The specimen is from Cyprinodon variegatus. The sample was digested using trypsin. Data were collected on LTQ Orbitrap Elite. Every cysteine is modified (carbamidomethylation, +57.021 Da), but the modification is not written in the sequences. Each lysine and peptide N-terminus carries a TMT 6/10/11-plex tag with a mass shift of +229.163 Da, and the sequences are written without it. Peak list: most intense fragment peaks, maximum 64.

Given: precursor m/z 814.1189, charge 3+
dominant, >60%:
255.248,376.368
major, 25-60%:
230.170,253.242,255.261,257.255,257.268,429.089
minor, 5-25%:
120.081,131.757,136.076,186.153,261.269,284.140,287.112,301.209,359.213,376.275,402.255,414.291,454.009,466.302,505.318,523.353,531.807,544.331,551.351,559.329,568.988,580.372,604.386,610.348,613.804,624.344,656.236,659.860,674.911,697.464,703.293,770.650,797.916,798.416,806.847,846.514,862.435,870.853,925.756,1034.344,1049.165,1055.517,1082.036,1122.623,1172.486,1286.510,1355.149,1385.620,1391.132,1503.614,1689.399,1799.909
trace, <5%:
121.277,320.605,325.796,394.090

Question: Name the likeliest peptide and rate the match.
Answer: TKDGVQCAFEELVEK (99%)

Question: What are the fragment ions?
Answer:
mz,ion
376.275,y1
505.318,y2
604.386,y3
846.514,y5
1122.623,y7
402.255,b3 2+
544.331,b6 2+
624.344,b7 2+
659.860,b8 2+
797.916,b10 2+
862.435,b11 2+
120.081,F immonium
230.170,cleaved tag

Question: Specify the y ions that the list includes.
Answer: y1, y2, y3, y5 and y7.

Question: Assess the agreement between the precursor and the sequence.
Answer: The expected m/z is 814.1169, making the error +2.5 ppm.

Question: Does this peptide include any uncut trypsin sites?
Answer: Yes, 1: after K2.